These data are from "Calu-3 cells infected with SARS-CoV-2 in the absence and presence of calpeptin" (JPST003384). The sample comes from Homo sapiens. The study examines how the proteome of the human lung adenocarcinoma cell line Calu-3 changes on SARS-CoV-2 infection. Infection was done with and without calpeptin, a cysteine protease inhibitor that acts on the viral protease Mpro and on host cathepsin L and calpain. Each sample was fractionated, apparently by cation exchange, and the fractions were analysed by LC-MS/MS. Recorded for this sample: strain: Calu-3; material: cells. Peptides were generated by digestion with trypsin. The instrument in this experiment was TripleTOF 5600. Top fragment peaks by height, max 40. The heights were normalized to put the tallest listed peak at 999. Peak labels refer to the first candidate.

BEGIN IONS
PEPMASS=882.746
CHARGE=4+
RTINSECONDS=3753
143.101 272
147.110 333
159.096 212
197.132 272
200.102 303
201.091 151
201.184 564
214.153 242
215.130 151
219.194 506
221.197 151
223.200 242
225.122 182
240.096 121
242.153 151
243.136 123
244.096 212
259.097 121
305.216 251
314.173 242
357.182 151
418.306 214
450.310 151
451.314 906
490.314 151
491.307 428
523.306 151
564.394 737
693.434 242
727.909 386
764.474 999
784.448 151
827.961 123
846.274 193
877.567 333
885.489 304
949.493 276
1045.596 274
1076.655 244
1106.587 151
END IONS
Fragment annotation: y(1)+ +K[iTRAQ8plex] = 451.314, y(2)+ +L = 564.394, y(3)+ +E = 693.434, y(4)+ +A = 764.474, y(5)+ +I = 877.567, y(7)+ +AQ = 1076.655, b(3)++ +[iTRAQ8plex]-K[iTRAQ8plex]LE = 490.314, b(8)++ = 727.909, b(9)++ +L = 784.448, b(10)++ +S = 827.961, b(11)++ +D = 885.489, b(12)++ +Q = 949.493, QA internal = 200.102
Suggested sequence: [iTRAQ8plex]-K[iTRAQ8plex]LEGDSTDLSDQIAELQAQIAELK[iTRAQ8plex]
Confidence in the match: 99%
Theoretical neutral mass: 3526.9498 Da
Explained intensity: 45%
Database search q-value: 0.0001
Source protein: Myosin-9 (MYH9, P35579)
Species: Homo sapiens
Observed mass: 3526.955 Da
Order taken from the database: K1-E3, G4-D8, I13-Q17, A18-Q19